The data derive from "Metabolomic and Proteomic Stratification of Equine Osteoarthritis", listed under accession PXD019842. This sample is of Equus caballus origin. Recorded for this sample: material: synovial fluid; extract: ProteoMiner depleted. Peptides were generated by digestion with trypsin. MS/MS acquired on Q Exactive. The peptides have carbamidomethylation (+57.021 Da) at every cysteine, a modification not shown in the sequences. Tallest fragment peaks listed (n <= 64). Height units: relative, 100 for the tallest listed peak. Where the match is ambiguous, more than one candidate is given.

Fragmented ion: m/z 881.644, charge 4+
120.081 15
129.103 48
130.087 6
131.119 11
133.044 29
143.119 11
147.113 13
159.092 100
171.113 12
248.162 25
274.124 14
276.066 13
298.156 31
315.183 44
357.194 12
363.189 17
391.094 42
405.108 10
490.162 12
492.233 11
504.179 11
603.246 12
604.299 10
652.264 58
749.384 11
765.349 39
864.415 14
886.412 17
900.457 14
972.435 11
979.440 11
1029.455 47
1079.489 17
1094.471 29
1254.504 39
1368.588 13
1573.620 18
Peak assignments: Imm-W at 159.092, y5 at 652.264, y1-H2O at 129.103, b17²⁺ at 1029.455, int WK at 315.183, int CDN(+0.98) at 391.094, y6 at 765.349, y10 at 1254.504, y9 at 1094.471, Imm-C(cam) at 133.044, y2 at 248.162, b14²⁺ at 886.412, y3 at 363.189, y7 at 864.415, int CI at 274.124, int CD at 276.066, y1 at 147.113, b3 at 357.194, b2 at 171.113, int CDDV at 490.162, y4 at 492.233, a2 at 143.119, int ICDN(+0.98) at 504.179, y8 at 979.440, b16²⁺ at 972.435, int CED at 405.108, y1-NH3 at 130.087
Interpretation: AVWKPEPCRVCICDN(+0.98)GNVLCDDVICEDTK
Estimated probability: 85%
Other contenders: AVWKPEPCRVCICDNGN(+0.98)VLCDDVICEDTK - 5%
The doubt is over which residue is modified.
Calculated mass: 3522.5346 Da
Backbone bonds with an ion: 15 of 28
Protein: Collagen type I alpha 1 chain (COL1A1, A0A9L0RB71)
Location: 43-71
Precursor neutral mass: 3522.547 Da
Order not fixed by the main ion series: A1-V2, K4-D14, N15-G16, V18-L19